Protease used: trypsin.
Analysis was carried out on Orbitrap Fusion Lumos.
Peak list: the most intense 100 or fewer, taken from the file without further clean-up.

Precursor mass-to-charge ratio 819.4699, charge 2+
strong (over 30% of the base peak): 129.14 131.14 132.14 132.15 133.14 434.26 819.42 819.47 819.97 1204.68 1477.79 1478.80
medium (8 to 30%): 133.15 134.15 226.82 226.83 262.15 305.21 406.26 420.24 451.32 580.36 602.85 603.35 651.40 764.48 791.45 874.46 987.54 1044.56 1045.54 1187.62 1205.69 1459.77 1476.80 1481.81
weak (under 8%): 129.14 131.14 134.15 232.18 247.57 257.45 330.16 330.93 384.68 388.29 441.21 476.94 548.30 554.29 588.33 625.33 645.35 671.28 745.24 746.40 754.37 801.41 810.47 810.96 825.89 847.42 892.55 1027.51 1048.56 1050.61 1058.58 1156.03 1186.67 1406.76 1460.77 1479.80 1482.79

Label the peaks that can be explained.
129.14 tag reporter
129.14 tag reporter
131.14 tag reporter
131.14 tag reporter
132.14 tag reporter
132.15 tag reporter
133.14 tag reporter
133.15 tag reporter
134.15 tag reporter
134.15 tag reporter
305.21 cleaved tag
406.26 a1
434.26 b1
441.21 int. PGGTQ
451.32 y1
554.29 int. PGGTQL
580.36 y2
588.33 b3
602.85 y9(2+)
603.35 y9(2+)+i
645.35 b4
651.40 y3
746.40 b5
764.48 y4
810.47 precursor-18(2+)
810.96 precursor-17(2+)
819.47 precursor(2+)
819.97 precursor(2+)+i
874.46 b6
892.55 y5
987.54 b7
1050.61 y7
1058.58 b8
1186.67 y9-18
1187.62 b9
1204.68 y9
1205.69 y9+i

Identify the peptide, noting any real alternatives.
[+304.2071]-EPGGTQLAEK[+304.2071] (0.99)